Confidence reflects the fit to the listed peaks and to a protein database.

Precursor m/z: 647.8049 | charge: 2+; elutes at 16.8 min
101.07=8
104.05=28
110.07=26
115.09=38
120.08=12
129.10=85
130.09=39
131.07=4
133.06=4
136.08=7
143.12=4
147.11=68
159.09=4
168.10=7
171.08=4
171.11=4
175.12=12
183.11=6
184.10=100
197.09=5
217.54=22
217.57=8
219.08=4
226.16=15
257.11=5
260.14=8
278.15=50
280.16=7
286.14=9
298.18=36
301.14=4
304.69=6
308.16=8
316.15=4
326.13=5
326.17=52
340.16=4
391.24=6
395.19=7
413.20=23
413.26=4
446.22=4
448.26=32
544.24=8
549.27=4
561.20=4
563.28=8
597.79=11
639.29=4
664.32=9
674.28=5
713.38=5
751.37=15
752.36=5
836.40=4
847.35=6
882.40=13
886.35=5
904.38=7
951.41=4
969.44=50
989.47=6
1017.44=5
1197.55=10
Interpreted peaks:
immonium M	104.05
y1-H2O	129.10
y1-NH3	130.09
int. GL-CO	143.12
y1	147.11
int. GL	171.11
int. SM	219.08
y2-H2O	260.14
y2	278.15
int. DGL	286.14
a2	298.18
b2-H2O	308.16
int. K[Succinyl]S	316.15
b2	326.17
y3	391.24
b3-H2O	395.19
b3	413.20
y4	448.26
b4	544.24
y5	563.28
precursor-NH3(2+)	639.29
y7	751.37
b7	847.35
y8	882.40
y9	969.44
y10	1197.55
Putative peptide: PK[Succinyl]SMSTDGLMK
Confidence in the match: 0.90
Mods: succinylation on K2
Matched intensity: 60%
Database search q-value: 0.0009
Taxon: Mus musculus
Neutral mass: 1293.595 Da
Stretches of unproven order: S5-T6

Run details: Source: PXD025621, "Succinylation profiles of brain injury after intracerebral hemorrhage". Sample source (organism): Mus musculus. Sample conditions: strain: C57BL/6; material: brain tissue; treatment: sham (saline injection); time: 3 days after surgery; extract: succinyllysine-enriched peptides. Enzyme used for proteolysis: trypsin. The spectra come from Q Exactive HF, and fragmentation was by HCD.